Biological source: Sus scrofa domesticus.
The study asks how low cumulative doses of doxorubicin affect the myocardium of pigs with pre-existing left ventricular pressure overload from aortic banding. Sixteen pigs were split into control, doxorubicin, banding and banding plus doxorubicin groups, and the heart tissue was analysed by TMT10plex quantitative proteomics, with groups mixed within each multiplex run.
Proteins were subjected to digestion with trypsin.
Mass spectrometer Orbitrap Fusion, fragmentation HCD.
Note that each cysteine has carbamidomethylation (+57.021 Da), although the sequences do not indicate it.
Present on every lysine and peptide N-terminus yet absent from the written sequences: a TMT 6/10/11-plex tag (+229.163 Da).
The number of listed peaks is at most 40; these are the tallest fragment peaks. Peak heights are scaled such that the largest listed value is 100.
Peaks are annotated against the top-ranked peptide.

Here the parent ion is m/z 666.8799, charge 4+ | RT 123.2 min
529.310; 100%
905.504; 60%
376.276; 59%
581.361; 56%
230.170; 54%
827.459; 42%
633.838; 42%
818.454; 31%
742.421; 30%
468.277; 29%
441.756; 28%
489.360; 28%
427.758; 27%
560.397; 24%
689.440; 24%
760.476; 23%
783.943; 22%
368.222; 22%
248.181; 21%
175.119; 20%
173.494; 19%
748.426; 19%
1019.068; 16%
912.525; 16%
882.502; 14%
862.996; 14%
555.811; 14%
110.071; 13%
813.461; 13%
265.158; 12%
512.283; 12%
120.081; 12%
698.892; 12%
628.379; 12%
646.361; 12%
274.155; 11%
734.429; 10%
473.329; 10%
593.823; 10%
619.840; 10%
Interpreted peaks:
y5	529.310
b17²⁺	905.504
intact tag	230.170
b15²⁺	827.459
b11-NH3²⁺	633.838
b15-H2O²⁺	818.454
y7	742.421
b14²⁺	783.943
y1	175.119
b13²⁺	748.426
b19²⁺	1019.068
y9	912.525
y5²⁺	265.158
y5-NH3	512.283
b12²⁺	698.892
y6	628.379
b4	646.361
b10²⁺	593.823
What it could be:
1. ESLSGQAAGRPLVASVGLNVPASVR, probability 0.99
Mods: only the fixed ones | Error: -0.6 ppm | Share of listed intensity explained: 52% | Cleavages seen: 12 of 24 | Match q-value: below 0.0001